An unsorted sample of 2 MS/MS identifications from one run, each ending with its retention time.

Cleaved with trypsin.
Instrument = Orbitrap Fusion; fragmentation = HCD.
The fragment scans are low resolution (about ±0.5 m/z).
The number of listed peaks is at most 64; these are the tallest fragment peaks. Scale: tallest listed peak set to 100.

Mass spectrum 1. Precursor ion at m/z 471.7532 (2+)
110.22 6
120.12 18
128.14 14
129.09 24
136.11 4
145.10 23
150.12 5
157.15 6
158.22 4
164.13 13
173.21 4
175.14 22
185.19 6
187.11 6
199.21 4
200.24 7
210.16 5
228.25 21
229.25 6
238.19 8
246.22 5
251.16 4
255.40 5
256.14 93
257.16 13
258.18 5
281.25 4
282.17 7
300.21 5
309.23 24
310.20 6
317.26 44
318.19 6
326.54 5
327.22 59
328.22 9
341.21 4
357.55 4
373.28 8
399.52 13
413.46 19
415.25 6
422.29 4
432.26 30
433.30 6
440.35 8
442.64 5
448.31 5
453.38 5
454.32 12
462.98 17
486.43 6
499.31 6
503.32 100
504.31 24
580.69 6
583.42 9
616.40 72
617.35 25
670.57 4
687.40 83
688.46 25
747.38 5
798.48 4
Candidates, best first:
1) (+27.99)-VQALADAAR	highly likely, 90%
Peaks accounted for: y1 = 175.14, y2 = 246.22, y3 = 317.26, y4 = 432.26, y5 = 503.32, y6 = 616.40, y7 = 687.40, b1 = 128.14, b2 = 256.14, b3 = 327.22, b4 = 440.35, y1-H2O = 157.15, y4-NH3 = 415.25, y8-NH3 = 798.48, b2-H2O = 238.19, b3-H2O = 309.23, b4-H2O = 422.29, a2 or y2-H2O = 228.25, prec-H2O++ = 462.98, y4 isotope = 433.30, y5 isotope = 504.31, y6 isotope = 617.35, y7 isotope = 688.46
tR = 77.5 min

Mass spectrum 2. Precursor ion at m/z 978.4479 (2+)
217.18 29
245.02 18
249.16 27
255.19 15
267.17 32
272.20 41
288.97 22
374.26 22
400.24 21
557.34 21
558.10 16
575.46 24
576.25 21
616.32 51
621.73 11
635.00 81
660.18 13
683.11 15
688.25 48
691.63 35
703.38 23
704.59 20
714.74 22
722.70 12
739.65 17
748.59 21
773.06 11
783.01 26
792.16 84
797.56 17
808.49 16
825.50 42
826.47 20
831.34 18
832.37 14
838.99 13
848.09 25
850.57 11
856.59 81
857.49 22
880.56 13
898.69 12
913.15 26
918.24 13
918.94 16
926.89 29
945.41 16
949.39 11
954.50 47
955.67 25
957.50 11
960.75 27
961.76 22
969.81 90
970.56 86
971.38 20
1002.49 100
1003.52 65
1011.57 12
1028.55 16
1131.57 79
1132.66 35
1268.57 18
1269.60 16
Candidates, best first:
1) MIESNIHEGNQSSEQPR	almost certain, 99%
Peaks accounted for: y2 = 272.20, y3 = 400.24, y5 = 616.32, y6 = 703.38, y7 = 831.34, y8 = 945.41, y9 = 1002.49, y10 = 1131.57, y11 = 1268.57, y11++ = 635.00, y12++ = 691.63, y13++ = 748.59, y14++ = 792.16, y15++ = 856.59, y16++ = 913.15, b3 = 374.26, b6 = 688.25, b7 = 825.50, b8 = 954.50, b9 = 1011.57, y2-NH3 = 255.19, b7-NH3 = 808.49, a2 = 217.18, b5-H2O or y10-H2O++ = 557.34, prec-H2O++ = 969.81, b7 isotope = 826.47, b8 isotope = 955.67, y9 isotope = 1003.52, y10 isotope = 1132.66, y11 isotope = 1269.60
tR = 27.6 min